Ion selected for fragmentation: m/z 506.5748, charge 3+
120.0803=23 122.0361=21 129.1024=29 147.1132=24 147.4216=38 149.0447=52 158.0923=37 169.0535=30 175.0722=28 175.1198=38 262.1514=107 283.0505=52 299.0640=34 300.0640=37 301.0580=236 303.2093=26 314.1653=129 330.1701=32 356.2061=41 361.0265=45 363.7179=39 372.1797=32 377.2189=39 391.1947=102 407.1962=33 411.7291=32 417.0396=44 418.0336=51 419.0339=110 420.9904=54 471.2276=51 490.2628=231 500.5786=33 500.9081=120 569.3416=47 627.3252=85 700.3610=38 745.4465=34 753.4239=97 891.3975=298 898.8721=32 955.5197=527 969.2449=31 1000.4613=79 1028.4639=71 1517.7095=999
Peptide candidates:
1. AAGRN(+0.98)SFADHVESR (98%)
Formula: C62H96N22O23; Theoretical neutral mass: 1516.7019 Da; Mass error: +0.5 ppm; Bond coverage: 8 of 13; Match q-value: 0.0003; Protein match: Gem-associated protein 5-like (LOC113507272, A0A7E5WYK4); Species: Trichoplusia ni; Precursor neutral mass: 1516.703 Da; Order taken from the database: A1-R4, S6-F7, A8-D9
Peak annotations: {"120.0803": "imm F", "158.0923": "y1-NH3", "175.1198": "y1", "262.1514": "y2", "314.1653": "y5++", "356.2061": "b4", "391.1947": "y3", "407.1962": "y7++", "471.2276": "b5", "490.2628": "y4", "500.5786": "prec-H2O+++", "627.3252": "y5", "891.3975": "b9", "1000.4613": "a10", "1028.4639": "b10", "1517.7095": "prec"}

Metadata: The study covers Spodoptera frugiperda and Trichoplusia ni. Experimental condition: strain: High Five; material: cells; extract: tryptic peptides, high pH reversed-phase prefractionated; method: MaxQuant Andromeda peak list, HCD FTMS. Protein digestion was performed with trypsin. Peaks come from MaxQuant's processed lists, in which most multiply charged fragments are given as 1+.